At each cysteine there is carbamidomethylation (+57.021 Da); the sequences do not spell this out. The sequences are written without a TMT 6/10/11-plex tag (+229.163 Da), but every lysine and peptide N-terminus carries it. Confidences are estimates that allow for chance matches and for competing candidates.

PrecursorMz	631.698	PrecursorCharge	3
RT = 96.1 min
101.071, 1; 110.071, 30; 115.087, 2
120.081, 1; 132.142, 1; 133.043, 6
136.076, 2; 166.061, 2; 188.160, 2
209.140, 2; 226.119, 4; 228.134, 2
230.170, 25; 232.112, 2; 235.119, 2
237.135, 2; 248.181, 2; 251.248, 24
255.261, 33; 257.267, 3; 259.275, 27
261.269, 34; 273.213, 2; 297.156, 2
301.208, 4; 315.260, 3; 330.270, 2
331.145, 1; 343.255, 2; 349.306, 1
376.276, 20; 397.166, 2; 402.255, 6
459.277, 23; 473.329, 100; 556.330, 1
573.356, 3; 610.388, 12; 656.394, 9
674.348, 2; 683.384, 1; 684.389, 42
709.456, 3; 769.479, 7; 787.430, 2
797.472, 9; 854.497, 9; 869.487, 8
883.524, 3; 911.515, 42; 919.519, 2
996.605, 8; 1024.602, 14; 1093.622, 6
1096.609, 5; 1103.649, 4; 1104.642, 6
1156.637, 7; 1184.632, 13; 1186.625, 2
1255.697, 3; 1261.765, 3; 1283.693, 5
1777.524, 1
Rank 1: ATGPQLGGICVHPK
Probability: 99%
Lower-ranked matches: none
PTMs: only the fixed ones; Intensity explained: 71%; Backbone bonds with an ion: 13 of 13; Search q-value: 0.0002; Protein match: Uncharacterized protein (MGAL_10B062541, A0A8B6C256); Protein positions: 211-224; Neutral mass: 1892.072 Da; Order not fixed by the main ion series: none
Fragment matches:
101.071, 1 = immonium Q; 110.071, 30 = immonium H; 115.087, 2 = n/a
120.081, 1 = n/a; 132.142, 1 = n/a; 133.043, 6 = immonium C(cam)
136.076, 2 = n/a; 166.061, 2 = n/a; 188.160, 2 = n/a
209.140, 2 = int. VH-CO; 226.119, 4 = int. PQ; 228.134, 2 = int. LGG
230.170, 25 = tag ion; 232.112, 2 = n/a; 235.119, 2 = int. HP
237.135, 2 = int. VH; 248.181, 2 = n/a; 251.248, 24 = n/a
255.261, 33 = n/a; 257.267, 3 = n/a; 259.275, 27 = n/a
261.269, 34 = n/a; 273.213, 2 = a1; 297.156, 2 = n/a
301.208, 4 = b1; 315.260, 3 = n/a; 330.270, 2 = n/a
331.145, 1 = int. GIC; 343.255, 2 = n/a; 349.306, 1 = n/a
376.276, 20 = y1; 397.166, 2 = int. CVH; 402.255, 6 = b2
459.277, 23 = b3; 473.329, 100 = y2; 556.330, 1 = b4
573.356, 3 = n/a; 610.388, 12 = y3; 656.394, 9 = a5
674.348, 2 = n/a; 683.384, 1 = n/a; 684.389, 42 = b5
709.456, 3 = y4; 769.479, 7 = a6; 787.430, 2 = n/a
797.472, 9 = b6; 854.497, 9 = b7; 869.487, 8 = y5
883.524, 3 = a8; 911.515, 42 = b8; 919.519, 2 = n/a
996.605, 8 = a9; 1024.602, 14 = b9; 1093.622, 6 = n/a
1096.609, 5 = y8; 1103.649, 4 = n/a; 1104.642, 6 = n/a
1156.637, 7 = a10; 1184.632, 13 = b10; 1186.625, 2 = n/a
1255.697, 3 = a11; 1261.765, 3 = n/a; 1283.693, 5 = b11
1777.524, 1 = n/a

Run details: Sample origin: Mytilus galloprovincialis. Sample conditions: run type: fraction series; material: gills; mixed conditions: control, solvent control (acetone) and TDCPP 10 µg/L at 7 and 28 days; extract: high pH reversed-phase peptide fraction; fraction: fraction 7. Proteolysis was carried out with trypsin. Which instrument? LTQ Orbitrap Elite.